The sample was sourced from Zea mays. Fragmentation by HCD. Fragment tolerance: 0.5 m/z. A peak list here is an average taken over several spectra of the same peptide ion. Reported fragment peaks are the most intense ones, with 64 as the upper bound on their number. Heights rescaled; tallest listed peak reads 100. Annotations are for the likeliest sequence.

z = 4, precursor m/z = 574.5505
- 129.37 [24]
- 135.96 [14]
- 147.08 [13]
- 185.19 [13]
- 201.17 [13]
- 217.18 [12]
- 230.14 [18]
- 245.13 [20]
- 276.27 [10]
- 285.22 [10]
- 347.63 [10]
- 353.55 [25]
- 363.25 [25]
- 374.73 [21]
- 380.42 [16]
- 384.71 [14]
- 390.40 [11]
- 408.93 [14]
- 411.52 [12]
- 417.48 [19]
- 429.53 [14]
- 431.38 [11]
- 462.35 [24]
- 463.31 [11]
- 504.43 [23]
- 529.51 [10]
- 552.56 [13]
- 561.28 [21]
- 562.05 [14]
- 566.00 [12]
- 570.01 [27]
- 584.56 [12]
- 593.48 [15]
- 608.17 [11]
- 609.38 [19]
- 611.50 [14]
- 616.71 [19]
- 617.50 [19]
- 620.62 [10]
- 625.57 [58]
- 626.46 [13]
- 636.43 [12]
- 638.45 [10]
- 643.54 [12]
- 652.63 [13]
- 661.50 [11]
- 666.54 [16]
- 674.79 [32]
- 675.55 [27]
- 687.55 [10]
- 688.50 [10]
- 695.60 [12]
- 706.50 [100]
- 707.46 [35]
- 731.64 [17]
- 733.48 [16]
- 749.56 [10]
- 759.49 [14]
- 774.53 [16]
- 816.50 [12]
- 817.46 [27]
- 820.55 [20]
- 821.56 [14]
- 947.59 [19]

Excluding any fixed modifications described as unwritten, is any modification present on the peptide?
Modified: yes (oxidation on M8).

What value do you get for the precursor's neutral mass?
2294.173 Da = 4 × (m/z − 1.00728).

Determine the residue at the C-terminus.
Lysine, symbol K.

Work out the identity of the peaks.
147.08 (y1) | 276.27 (y2) | 363.25 (y3) | 462.35 (y4) | 609.38 (y5) | 706.50 (y6) | 947.59 (y8) | 285.22 (b2) | 759.49 (b6) | 380.42 (b6++) | 504.43 (b8++) | 561.28 (b9++) | 625.57 (b10++) | 674.79 (b11++) | 731.64 (b12++) | 816.50 (y7-H2O) | 817.46 (y7-NH3) | 707.46 (y6 isotope)

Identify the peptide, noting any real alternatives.
KRPTEFTM[Oxidation]NQVLQPFVSEK
Confidence: 99%
Alternative assignments: none found

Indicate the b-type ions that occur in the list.
b2, b6, b8, b9, b10, b11 and b12.

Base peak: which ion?
m/z: 706.50 | Ion: y6 | Description: the last 6 residues (PFVSEK), charge 1+